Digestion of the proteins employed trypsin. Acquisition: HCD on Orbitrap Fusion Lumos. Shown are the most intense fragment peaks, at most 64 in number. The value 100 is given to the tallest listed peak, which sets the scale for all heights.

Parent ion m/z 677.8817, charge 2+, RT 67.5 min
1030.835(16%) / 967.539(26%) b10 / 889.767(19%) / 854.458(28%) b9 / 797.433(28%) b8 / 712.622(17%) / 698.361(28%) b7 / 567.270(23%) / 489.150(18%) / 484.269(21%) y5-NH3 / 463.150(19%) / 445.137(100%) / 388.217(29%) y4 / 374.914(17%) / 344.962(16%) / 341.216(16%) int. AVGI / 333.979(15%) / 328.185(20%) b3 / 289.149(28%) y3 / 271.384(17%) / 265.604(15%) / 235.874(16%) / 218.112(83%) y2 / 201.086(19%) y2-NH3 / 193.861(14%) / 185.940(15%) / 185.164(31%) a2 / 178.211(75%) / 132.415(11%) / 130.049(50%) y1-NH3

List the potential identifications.
  LVDIGEAVGIVAAQ (confidence 99%)

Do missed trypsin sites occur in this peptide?
No missed cleavages.

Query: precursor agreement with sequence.
A theoretical m/z of 677.8825 puts the error at -1.1 ppm.

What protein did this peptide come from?
DNA-directed RNA polymerase subunit beta' (rpoC, A0QS66), residues 987 to 1000.

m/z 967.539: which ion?
That's b10 at m/z 967.539, in other words the first 10 residues (LVDIGEAVGI), charge 1+.